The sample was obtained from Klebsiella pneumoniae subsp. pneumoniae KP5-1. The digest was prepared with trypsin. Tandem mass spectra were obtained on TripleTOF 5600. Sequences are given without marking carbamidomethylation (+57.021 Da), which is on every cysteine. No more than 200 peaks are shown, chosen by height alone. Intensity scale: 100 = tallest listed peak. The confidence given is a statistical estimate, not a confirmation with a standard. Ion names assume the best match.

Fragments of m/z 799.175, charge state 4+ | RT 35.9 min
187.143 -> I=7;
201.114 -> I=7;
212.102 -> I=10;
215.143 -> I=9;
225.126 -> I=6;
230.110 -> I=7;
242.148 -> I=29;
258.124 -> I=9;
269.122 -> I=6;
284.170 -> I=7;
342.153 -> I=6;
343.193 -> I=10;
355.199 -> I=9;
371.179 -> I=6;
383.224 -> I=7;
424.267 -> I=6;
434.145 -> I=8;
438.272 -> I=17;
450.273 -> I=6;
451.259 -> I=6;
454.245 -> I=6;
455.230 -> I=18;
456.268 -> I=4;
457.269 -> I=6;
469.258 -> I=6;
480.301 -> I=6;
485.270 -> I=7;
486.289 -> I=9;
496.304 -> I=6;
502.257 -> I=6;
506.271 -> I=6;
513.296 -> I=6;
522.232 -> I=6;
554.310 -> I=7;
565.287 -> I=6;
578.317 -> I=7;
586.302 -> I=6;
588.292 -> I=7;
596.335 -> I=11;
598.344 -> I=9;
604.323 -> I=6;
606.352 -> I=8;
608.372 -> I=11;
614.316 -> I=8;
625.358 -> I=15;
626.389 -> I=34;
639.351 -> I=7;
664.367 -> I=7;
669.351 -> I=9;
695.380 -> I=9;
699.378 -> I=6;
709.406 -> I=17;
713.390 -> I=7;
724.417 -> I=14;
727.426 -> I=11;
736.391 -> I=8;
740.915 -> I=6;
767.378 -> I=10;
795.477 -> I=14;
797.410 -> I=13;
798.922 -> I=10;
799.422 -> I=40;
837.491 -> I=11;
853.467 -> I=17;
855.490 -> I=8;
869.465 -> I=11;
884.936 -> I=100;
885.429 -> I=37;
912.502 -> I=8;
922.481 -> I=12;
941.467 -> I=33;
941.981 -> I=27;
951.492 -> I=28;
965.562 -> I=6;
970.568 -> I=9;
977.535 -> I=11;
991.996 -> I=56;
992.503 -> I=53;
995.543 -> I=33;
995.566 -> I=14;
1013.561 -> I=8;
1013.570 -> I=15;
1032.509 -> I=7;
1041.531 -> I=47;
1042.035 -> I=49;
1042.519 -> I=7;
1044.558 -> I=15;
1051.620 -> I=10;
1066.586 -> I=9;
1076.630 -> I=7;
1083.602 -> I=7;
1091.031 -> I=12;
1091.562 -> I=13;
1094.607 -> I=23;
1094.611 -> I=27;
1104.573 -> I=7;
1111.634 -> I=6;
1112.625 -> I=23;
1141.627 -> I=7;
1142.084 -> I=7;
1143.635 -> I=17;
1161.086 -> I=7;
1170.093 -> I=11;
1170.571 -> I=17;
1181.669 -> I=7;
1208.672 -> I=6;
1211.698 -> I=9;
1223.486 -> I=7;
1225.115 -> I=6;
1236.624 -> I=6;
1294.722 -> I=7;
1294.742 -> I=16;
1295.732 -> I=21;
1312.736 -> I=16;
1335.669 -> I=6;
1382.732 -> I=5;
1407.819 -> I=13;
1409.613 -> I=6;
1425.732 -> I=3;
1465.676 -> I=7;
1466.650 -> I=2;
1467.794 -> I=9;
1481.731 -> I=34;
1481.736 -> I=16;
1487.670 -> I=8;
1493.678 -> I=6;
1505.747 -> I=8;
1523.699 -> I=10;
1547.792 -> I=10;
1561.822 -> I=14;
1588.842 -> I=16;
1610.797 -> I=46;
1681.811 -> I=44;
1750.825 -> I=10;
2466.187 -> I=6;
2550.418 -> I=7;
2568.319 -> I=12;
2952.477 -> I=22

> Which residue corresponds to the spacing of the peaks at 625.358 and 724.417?
The match is valine (V): gap 99.059, residue mass 99.068.

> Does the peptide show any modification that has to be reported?
None to report.

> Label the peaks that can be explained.
m/z 496.304: y4
m/z 625.358: y5 +E
m/z 724.417: y6 +V
m/z 795.477: y7 +A
m/z 1051.620: y9 +QK
m/z 1295.732: y11 +DE
m/z 1481.736: y13 +GE
m/z 1610.797: y14 +E
m/z 1681.811: y15 +A
m/z 884.936: y16 2+ +S
m/z 941.467: y17 2+ +L
m/z 991.996: y18 2+ +T
m/z 1041.531: y19 2+ +V
m/z 1091.031: y20 2+ +V
m/z 1141.627: y21 2+ +T
m/z 1170.093: y22 2+ +G
m/z 2568.319: y24 +TQ
m/z 2952.477: y28
m/z 242.148: b2 +LQ
m/z 343.193: b3 +T
m/z 456.268: b4 +L
m/z 513.296: b5 +G
m/z 626.389: b6 +L
m/z 727.426: b7 +T
m/z 855.490: b8 +Q
m/z 912.502: b9 +G
m/z 1013.561: b10 +T
m/z 1112.625: b11 +V
m/z 1211.698: b12 +V
m/z 1312.736: b13 +T
m/z 639.351: y11-H2O 2+
m/z 797.410: y14-NH3 2+
m/z 1750.825: y16-H2O
m/z 1032.509: y19-H2O 2+
m/z 1161.086: y22-H2O 2+
m/z 1225.115: y23-H2O 2+
m/z 1467.794: y28-H2O 2+
m/z 225.126: b2-NH3
m/z 438.272: b4-H2O
m/z 608.372: b6-H2O
m/z 709.406: b7-H2O
m/z 837.491: b8-H2O
m/z 995.543: b10-H2O
m/z 1094.611: b11-H2O
m/z 1294.742: b13-H2O
m/z 1407.819: b14-H2O
m/z 212.102: int QT-H2O
m/z 230.110: int QT
m/z 885.429: y16 2+ isotope
m/z 941.981: y17 2+ isotope
m/z 992.503: y18 2+ isotope
m/z 1042.035: y19 2+ isotope

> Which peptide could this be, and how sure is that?
* LQTLGLTQGTVVTLSAEGEDEQKAVEHLVK | 99%

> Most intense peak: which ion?
Identity of m/z 884.936: y16 2+ - the last 16 residues (SAEGEDEQKAVEHLVK), charge 2+.

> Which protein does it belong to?
Phosphocarrier protein HPr (ptsH, P16481), residues 50 to 79.

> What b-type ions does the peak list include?
b2, b3, b4, b5, b6, b7, b8, b9, b10, b11, b12 and b13.

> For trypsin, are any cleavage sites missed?
Number missed: 1, directly after K23.